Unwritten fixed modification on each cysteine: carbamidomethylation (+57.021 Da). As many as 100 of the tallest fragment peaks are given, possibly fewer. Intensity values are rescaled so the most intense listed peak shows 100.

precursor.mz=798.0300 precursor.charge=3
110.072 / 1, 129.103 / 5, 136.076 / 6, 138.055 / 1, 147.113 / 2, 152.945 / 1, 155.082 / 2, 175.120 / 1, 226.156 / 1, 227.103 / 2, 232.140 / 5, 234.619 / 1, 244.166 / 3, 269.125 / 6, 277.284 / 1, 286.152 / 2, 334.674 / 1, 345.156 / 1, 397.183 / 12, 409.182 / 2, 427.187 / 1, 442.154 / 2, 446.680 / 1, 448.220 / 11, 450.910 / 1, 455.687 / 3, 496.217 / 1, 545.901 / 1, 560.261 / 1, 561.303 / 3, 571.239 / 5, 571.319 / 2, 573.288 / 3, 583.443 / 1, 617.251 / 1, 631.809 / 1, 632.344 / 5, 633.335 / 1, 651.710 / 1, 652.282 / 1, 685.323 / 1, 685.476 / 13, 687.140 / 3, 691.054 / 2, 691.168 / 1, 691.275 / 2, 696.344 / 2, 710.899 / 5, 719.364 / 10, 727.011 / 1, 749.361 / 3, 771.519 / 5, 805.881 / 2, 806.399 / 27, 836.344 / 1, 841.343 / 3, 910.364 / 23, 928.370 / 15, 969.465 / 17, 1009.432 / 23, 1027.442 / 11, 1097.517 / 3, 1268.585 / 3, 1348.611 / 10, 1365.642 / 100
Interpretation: EAAHSSSGGGSVPGNQYSSAISEGR
P(correct): 99%
Modified residues: none; Calculated mass: 2391.0687 Da; Error: -0.2 ppm; Intensity explained: 77%; Species: Trypanosoma brucei
Peak annotations:
175.12	y_1
232.14	y_2
448.22	y_4
561.30	y_5
632.34	y_6
719.36	y_7
806.40	y_8
969.47	y_9
1097.52	y_10
1268.59	y_12
1365.64	y_13
409.18	b_4
496.22	b_5
841.34	b_10
928.37	b_11
1027.44	b_12
1348.61	y_13-NH3
910.36	b_11-H2O
455.69	b_11-H2O²⁺
1009.43	b_12-H2O
155.08	PG internal
269.13	PGN internal
397.18	PGNQ internal
110.07	H immonium
136.08	Y immonium

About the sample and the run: Species: Trypanosoma brucei. Conditions of this sample: material: cells; time: bloodstream form. Proteins were digested with trypsin. For these measurements the instrument was Q Exactive. Fragment peaks have been charge-reduced to 1+ wherever their charge could be determined.